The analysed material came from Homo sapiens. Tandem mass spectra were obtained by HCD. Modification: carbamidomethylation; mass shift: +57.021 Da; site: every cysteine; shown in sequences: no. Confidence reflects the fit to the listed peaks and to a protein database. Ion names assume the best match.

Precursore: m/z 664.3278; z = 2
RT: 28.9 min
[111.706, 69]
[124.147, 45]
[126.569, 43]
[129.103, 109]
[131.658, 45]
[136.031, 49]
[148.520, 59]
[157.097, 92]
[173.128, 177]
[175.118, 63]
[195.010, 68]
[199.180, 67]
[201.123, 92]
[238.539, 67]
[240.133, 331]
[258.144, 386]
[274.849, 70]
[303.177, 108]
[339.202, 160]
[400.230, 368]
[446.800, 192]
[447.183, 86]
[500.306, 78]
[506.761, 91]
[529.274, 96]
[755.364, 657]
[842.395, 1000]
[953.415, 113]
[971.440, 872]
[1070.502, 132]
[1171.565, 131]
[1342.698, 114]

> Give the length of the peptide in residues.
The peptide has 12 residues.

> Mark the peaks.
* 842.395 = y7
* 971.440 = y8
* 755.364 = y6
* 258.144 = b3
* 400.230 = y3
* 240.133 = b3-H2O
* 173.128 = int. VT-CO
* 339.202 = b4-H2O
* 1070.502 = y9
* 1171.565 = y10
* 953.415 = y8-H2O
* 129.103 = a2
* 303.177 = y2
* 529.274 = y4
* 201.123 = int. VT
* 157.097 = b2
* 175.118 = y1

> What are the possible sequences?
  GVTVESPEEPQR (high, 99%)

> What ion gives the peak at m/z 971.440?
The annotation at m/z 971.440 is y8, which stands for the last 8 residues (ESPEEPQR), charge 1+.

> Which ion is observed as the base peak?
The m/z 842.395 peak is y7, meaning the last 7 residues (SPEEPQR), charge 1+.

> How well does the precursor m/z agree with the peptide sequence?
Theory gives m/z 664.3281; the error is then -0.4 ppm.